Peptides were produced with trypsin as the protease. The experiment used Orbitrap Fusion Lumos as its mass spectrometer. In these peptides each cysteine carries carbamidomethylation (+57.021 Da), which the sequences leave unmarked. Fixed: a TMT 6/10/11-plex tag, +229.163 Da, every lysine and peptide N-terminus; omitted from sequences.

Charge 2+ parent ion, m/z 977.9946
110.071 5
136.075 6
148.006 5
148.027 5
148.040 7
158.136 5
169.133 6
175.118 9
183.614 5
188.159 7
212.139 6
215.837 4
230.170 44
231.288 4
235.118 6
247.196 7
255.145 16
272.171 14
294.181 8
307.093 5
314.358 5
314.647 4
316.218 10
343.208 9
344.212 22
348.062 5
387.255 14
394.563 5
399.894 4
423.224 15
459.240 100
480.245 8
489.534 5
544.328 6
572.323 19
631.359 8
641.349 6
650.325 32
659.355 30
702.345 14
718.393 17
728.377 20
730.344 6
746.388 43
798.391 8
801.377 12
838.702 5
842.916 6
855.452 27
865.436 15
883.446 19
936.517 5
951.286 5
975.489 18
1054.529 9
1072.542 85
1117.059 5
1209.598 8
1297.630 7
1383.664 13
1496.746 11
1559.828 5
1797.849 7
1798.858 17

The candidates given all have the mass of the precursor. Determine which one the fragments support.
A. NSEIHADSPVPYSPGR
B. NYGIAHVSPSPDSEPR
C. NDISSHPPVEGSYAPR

Answer: C (NDISSHPPVEGSYAPR).

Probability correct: 0.99
Annotated peaks: {"110.071": "immonium H", "136.075": "immonium Y", "175.118": "y1", "230.170": "cleaved tag", "235.118": "internal-HP", "255.145": "y2-NH3", "272.171": "y2", "294.181": "internal-PPV", "316.218": "a1", "343.208": "y3", "344.212": "b1", "423.224": "internal-PPVE", "459.240": "b2", "480.245": "internal-PPVEG", "544.328": "a3", "572.323": "b3", "631.359": "a4", "641.349": "b4-H2O", "650.325": "y6", "659.355": "b4", "718.393": "a5", "728.377": "b5-H2O", "746.388": "b5", "855.452": "a6", "865.436": "b6-H2O", "883.446": "b6", "975.489": "y9", "1054.529": "y10-H2O", "1072.542": "y10", "1209.598": "y11", "1383.664": "y13", "1496.746": "y14"}